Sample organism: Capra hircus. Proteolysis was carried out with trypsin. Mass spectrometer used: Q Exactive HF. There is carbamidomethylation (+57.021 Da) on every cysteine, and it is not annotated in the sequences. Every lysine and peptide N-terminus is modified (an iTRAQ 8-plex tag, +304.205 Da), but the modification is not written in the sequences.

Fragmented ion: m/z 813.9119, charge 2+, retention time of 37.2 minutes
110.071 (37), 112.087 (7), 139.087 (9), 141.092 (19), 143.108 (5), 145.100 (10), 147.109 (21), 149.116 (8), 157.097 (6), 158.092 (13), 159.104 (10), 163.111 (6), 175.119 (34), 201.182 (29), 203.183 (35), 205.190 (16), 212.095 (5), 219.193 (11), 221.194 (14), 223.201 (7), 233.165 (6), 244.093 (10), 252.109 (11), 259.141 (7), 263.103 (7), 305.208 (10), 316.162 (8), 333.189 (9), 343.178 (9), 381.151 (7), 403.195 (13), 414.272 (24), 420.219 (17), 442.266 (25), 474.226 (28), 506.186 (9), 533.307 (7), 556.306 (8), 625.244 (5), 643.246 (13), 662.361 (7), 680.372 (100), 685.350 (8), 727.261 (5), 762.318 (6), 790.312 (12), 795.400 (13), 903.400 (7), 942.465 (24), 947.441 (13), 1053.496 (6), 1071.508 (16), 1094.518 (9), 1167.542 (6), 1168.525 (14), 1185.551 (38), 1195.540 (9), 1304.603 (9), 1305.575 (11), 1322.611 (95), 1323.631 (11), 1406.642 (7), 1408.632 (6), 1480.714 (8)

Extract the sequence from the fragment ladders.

The precursor sits at m/z 813.9119 with charge 2+, so the neutral mass is 1625.809 Da.

The y ladder begins at 19.018 (water plus a proton) and is read from the C-terminus:
y1 175.119: +156.101 = R
y3 333.189: +158.070 = a gap consistent with A + S, or G + T
y4 420.219: +87.030 = S
y5 533.307: +113.088 = L/I
y6 680.372: +147.065 = F
y7 795.400: +115.028 = D
y8 942.465: +147.065 = F
y9 1071.508: +129.043 = E
y10 1185.551: +114.043 = N
MH+ exceeds the last y ion by 441.27, corresponding to H with the terminal +304.21

b series read N-terminus first; origin at a proton (1.007):
b1 442.266: +441.259 = H with the terminal +304.21
b2 556.306: +114.040 = N
b3 685.350: +129.044 = E
b5 947.441: +262.091 = a gap consistent with D + F, or M + M
b6 1094.518: +147.077 = F

Together the steps give HNEFDFLS<158.070>R, with each open stretch written as its mass. Read L as L or I.

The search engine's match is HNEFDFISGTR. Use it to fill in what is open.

GT weighs 158.069, for the gap of 158.070.
Its calculated mass is 1625.810 Da, and the precursor gives 1625.809.

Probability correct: 99%
Ion assignments: {"y1": 175.119, "y3": 333.189, "y4": 420.219, "y5": 533.307, "y6": 680.372, "y7": 795.400, "y8": 942.465, "y9": 1071.508, "y10": 1185.551, "b1": 442.266, "b2": 556.306, "b3": 685.350, "b5": 947.441, "b5++": 474.226, "b6": 1094.518, "y1-NH3": 158.092, "y2-NH3": 259.141, "y3-NH3": 316.162, "y4-NH3": 403.195, "y6-H2O": 662.361, "y9-H2O": 1053.496, "y10-H2O": 1167.542, "y10-NH3": 1168.525, "a1": 414.272, "internal NE": 244.093, "internal FD": 263.103, "internal NEFD": 506.186, "immonium H": 110.071, "immonium R-NH3": 112.087}